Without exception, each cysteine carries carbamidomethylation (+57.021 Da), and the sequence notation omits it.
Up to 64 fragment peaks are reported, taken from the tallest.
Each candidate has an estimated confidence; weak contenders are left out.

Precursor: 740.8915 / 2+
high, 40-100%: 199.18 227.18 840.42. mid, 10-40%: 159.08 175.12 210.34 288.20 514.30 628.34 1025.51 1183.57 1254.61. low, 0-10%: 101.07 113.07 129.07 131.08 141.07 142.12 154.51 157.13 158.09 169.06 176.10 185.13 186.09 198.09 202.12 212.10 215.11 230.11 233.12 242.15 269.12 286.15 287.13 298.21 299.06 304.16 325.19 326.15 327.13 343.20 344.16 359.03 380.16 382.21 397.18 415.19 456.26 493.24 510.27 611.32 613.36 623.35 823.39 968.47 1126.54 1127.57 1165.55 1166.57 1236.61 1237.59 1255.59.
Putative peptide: LIAGTGQPDNPELR 0.99
Mass error: +0.2 ppm
Backbone bonds with an ion: 10 of 13
Species: Cupriavidus necator
Peak identities: 199.18: a2 | 840.42: y7 | 227.18: b2 | 628.34: y5 | 1254.61: y12 | 1183.57: y11 | 1025.51: y9 | 288.20: y2 | 175.12: y1 | 514.30: y4 | 159.08: internal-GT | 230.11: internal-AGT | 269.12: internal-TGQ-H2O | 186.09: internal-GQ | 1126.54: y10 | 298.21: b3 | 101.07: Imm-Q | 611.32: y5-NH3 | 287.13: internal-TGQ | 968.47: y8 | 212.10: internal-NP | 343.20: internal-IAGT | 141.07: internal-GT-H2O | 129.07: internal-AG | 158.09: y1-NH3 | 242.15: internal-IAG | 623.35: b7-H2O | 131.08: internal-GT-CO | 823.39: y7-NH3 | 327.13: internal-PDN | 1165.55: y11-H2O | 157.13: internal-IA-CO | 185.13: internal-IA | 344.16: internal-GTGQ | 1237.59: y12-NH3

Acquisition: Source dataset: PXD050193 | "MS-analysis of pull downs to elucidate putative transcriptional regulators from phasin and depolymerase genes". Species of origin: Cupriavidus necator H16. Recorded for this sample: strain: Re2058/pCB113 (derived from H16); material: promoter pull-down eluate from crude protein extract; medium: mineral salts medium with canola oil and urea; treatment: promoter DNA pull-down. Digestion was done with trypsin. Analysis was carried out on Q Exactive HF. Fragment m/z values are singly charged equivalents where a charge could be assigned, and as recorded otherwise.